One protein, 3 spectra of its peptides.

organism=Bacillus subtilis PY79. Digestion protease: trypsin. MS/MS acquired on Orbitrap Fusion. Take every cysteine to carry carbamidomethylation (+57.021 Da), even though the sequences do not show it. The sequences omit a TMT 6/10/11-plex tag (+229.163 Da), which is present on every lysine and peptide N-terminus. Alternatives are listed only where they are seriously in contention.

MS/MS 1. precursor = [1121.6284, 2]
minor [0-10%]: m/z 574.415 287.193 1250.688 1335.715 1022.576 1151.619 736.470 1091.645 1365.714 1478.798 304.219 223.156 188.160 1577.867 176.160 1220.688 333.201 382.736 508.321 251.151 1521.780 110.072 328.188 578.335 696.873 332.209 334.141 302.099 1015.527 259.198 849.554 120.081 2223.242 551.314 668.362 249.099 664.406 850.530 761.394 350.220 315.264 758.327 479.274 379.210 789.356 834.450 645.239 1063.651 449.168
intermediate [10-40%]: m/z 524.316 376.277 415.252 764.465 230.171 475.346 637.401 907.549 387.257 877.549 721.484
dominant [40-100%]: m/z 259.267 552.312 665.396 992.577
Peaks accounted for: Imm-H at 110.072 | Imm-F at 120.081 | int HI-CO at 223.156 | whole tag at 230.171 | int HI at 251.151 | a1+ at 259.198 | b1+ at 287.193 | int EDG at 302.099 | int VLD at 328.188 | int GEF at 334.141 | int HIV at 350.220 | y1+ at 376.277 | int QHI at 379.210 | a2+ at 387.257 | b2+ at 415.252 | int DGEF at 449.168 | y2+ at 475.346 | a3+ at 524.316 | b3+ at 552.312 | y3+ at 574.415 | a4+ at 637.401 | b4+ at 665.396 | b10++ at 668.362 | b11++ at 696.873 | y4+ at 721.484 | a5+ at 736.470 | b12++ at 761.394 | b5+ at 764.465 | a6+ at 849.554 | y5+ at 850.530 | b6+ at 877.549 | y6+ at 907.549 | b7+ at 992.577 | y7+ at 1022.576 | a8+ at 1063.651 | b8+ at 1091.645 | y8+ at 1151.619 | b9+ at 1220.688 | y9+ at 1250.688 | b10+ at 1335.715 | y10+ at 1365.714 | y11+ at 1478.798 | b12+ at 1521.780 | y12+ at 1577.867
Ranking:
1. GQHIVLDVEDGEFVVK - 99%

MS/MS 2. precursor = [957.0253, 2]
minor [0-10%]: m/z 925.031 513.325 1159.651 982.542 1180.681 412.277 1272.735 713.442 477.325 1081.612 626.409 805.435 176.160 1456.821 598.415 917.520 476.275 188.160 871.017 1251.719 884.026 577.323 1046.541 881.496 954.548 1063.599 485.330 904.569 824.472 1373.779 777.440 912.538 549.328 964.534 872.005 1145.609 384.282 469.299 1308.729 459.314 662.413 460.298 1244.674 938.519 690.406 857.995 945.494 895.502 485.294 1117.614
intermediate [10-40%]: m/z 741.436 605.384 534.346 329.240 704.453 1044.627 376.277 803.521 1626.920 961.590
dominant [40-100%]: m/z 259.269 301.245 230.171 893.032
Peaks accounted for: whole tag at 230.171 | a1+ at 301.245 | b1+ at 329.240 | y1+ at 376.277 | b2-CH4SO+ at 412.277 | y2-H2O+ at 459.314 | y2-NH3+ at 460.298 | b2+ at 476.275 | y2+ at 477.325 | b3-CH4SO+ at 513.325 | y3+ at 534.346 | a3+ at 549.328 | b3+ at 577.323 | y4+ at 605.384 | b4-CH4SO+ at 626.409 | a4+ at 662.413 | b4+ at 690.406 | y5+ at 704.453 | b5-CH4SO+ at 741.436 | a5+ at 777.440 | y6+ at 803.521 | b5+ at 805.435 | y7+ at 904.569 | precursor-CH4SO++ at 925.031 | b7-CH4SO+ at 945.494 | y8+ at 961.590 | y9-CH4SO+ at 1044.627 | b8-CH4SO+ at 1046.541 | b9-CH4SO+ at 1145.609 | y10-CH4SO+ at 1159.651 | b10-CH4SO+ at 1244.674 | y11-CH4SO+ at 1272.735
Ranking:
1. VM[Oxidation]TLDM[Oxidation]GTVVAGTK - 99%

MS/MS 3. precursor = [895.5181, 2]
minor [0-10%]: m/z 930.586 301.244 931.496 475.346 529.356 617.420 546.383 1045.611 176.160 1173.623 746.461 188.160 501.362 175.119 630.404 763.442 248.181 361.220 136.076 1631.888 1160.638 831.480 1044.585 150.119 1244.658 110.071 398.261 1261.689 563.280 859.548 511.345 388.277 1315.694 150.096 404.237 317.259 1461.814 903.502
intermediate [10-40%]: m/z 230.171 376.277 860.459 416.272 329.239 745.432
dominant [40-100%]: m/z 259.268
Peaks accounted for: whole tag at 230.171 | a1+ at 301.244 | b1+ at 329.239 | y1+ at 376.277 | a2+ at 388.277 | b2-H2O+ at 398.261 | b2+ at 416.272 | y2+ at 475.346 | a3+ at 501.362 | b3-H2O+ at 511.345 | b3+ at 529.356 | y3+ at 546.383 | y4+ at 617.420 | b4+ at 630.404 | b5+ at 745.432 | y5+ at 746.461 | y6+ at 859.548 | b6+ at 860.459 | a7+ at 903.502 | y7+ at 930.586 | b7+ at 931.496 | b8+ at 1044.585 | y8+ at 1045.611 | y9+ at 1160.638 | b9+ at 1173.623 | b10+ at 1244.658 | y10+ at 1261.689 | b11+ at 1315.694 | y12+ at 1461.814
Ranking:
1. VSITDDAIEAAVK - 99%

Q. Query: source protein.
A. Negative regulator of genetic competence ClpC/MecB (clpC, P37571).

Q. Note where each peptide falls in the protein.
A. VMTLDMGTVVAGTK (239-252), VSITDDAIEAAVK (364-376), GQHIVLDVEDGEFVVK (789-804).

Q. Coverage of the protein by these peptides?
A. The peptides include 43 of the 810 residues of the protein (5%).